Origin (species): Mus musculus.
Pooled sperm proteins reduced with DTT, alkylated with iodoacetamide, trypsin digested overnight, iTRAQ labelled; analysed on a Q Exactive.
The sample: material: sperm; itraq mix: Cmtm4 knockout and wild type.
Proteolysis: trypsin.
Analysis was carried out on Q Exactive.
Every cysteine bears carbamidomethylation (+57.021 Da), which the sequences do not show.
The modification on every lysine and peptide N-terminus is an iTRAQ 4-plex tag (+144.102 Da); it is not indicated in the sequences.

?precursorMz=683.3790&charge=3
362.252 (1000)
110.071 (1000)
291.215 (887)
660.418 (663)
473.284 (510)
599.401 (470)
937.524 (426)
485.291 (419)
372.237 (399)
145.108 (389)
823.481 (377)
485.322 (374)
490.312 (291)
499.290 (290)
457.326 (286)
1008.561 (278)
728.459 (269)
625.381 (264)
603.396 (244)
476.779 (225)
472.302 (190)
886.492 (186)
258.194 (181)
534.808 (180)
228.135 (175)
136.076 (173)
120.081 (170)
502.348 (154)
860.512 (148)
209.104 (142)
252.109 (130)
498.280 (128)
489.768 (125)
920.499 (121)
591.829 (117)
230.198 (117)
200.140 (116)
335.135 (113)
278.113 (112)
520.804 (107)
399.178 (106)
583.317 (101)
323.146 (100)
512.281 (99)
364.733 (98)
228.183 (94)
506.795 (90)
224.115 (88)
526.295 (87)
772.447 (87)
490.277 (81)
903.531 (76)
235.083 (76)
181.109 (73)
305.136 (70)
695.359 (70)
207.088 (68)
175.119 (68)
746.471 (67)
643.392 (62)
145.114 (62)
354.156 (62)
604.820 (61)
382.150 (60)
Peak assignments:
110.07 → imm H
120.08 → imm F
136.08 → imm Y
145.11 → tag ion
181.11 → int. HA-CO
200.14 → int. NL-CO
209.10 → int. HA
224.12 → int. NH-CO
228.14 → int. NL
230.20 → a1
252.11 → int. NH
258.19 → b1
278.11 → int. NY
291.22 → y1
323.15 → int. NHA
335.14 → int. NYG
362.25 → y2
372.24 → b2
399.18 → int. FNH
457.33 → a3
472.30 → y3-H2O
473.28 → y3-NH3
485.32 → b3
490.31 → y3
512.28 → b7-NH3^2
603.40 → y4
604.82 → b9-NH3^2
625.38 → b4-NH3
643.39 → y5-NH3
660.42 → y5
695.36 → y11-NH3^2
772.45 → b5-NH3
823.48 → y6
886.49 → b6-NH3
920.50 → y7-NH3
937.52 → y7
1008.56 → y8
Top candidate: LNLR[Deamidated]FNHANYGLQAK, good
Elemental formula: C87[13C]6H146N26[15N]2O24; Theoretical neutral mass: 2047.1207 Da; Share of listed intensity explained: 73%; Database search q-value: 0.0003; Protein: Flavin-containing monooxygenase (Gm4846, B2RWH8); Residues: 261-275; Measured neutral mass: 2047.115 Da; Residues whose order the peaks leave open: R4-H7